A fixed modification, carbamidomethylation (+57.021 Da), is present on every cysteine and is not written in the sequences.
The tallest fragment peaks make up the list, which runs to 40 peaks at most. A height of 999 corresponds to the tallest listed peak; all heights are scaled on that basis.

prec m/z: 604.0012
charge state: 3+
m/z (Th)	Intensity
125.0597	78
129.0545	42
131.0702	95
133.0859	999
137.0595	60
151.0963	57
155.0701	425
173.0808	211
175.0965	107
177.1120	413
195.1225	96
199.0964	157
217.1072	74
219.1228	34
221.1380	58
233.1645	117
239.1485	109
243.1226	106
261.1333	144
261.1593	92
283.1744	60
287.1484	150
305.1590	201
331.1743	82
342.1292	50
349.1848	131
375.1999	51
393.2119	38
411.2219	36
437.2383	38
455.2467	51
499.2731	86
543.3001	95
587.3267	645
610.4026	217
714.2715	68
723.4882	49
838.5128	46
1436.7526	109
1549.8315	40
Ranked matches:
1) FLLPEDWADIPPLRK, 90%
Mods: none
Elemental formula: C87H132N20O22
Monoisotopic mass: 1808.9825 Da
Backbone bonds with an ion: 5 of 14
Source protein: NADH-quinone oxidoreductase subunit C (nuoC, A0A060HQG4)
Position in protein: 202-216
Organism: Nitrososphaera viennensis
Neutral mass: 1808.982 Da
Order not fixed by the main ion series: F1-L2, P4-A8, P11-K15
Peak annotations:
* 610.4026 = y5
* 723.4882 = y6
* 838.5128 = y7
* 1436.7526 = y12
* 1549.8315 = y13
* 261.1593 = b2
* 233.1645 = a2

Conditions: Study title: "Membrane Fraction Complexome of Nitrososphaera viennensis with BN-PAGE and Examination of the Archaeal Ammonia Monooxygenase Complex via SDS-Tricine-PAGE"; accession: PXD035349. Material from Nitrososphaera viennensis EN76 was analysed. Sample details: strain: EN76; material: membrane fraction; medium: freshwater medium with ammonium chloride and pyruvate; setting: continuous bioreactor culture; extract: n-dodecyl-beta-D-maltoside solubilised membrane proteins, gel bands. Protein digestion was performed with trypsin. MS instrument: Q Exactive HF. Charge deconvolution was applied to those fragments whose charge was readable.